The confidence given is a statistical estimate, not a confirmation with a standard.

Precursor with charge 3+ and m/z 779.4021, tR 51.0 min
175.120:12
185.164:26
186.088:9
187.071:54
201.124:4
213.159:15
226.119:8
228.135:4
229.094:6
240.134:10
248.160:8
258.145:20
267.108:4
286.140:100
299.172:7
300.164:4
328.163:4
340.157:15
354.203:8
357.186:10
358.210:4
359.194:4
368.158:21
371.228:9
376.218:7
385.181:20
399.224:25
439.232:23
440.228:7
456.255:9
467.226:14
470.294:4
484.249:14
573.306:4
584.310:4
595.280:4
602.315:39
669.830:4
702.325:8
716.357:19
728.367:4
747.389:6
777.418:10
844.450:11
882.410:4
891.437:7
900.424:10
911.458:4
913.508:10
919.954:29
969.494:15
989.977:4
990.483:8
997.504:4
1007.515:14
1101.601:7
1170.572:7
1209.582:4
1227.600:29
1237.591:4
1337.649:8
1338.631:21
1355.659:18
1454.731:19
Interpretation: GEVLVGGGNVVQGYYKNPEQTK - 0.99
Modified residues: none | Elemental formula: C103H162N28O34 | Taxon: Dreissena polymorpha | Neutral mass: 2335.184 Da
Fragment matches: internal VL-CO = 185.164, internal QG = 186.088, b2 = 187.071, internal VL = 213.159, internal VQ = 228.135, internal GGN = 229.094, y2 = 248.160, a3 = 258.145, b3 = 286.140, internal GGNV = 328.163, y3-H2O = 358.210, y3-NH3 = 359.194, a4 = 371.228, y3 = 376.218, b4 = 399.224, y5-H2O = 584.310, y5 = 602.315, y6 = 716.357, y7 = 844.450, y16 2+ = 891.437, y17 2+ = 919.954, y18 2+ = 969.494, y8-NH3 = 990.483, y8 = 1007.515, y9 = 1170.572, y10-H2O = 1209.582, y10 = 1227.600, y11-H2O = 1337.649, y11-NH3 = 1338.631, y11 = 1355.659, y12 = 1454.731

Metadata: Source species: Dreissena polymorpha. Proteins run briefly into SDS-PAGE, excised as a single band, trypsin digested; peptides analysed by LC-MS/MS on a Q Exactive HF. The digestion used trypsin.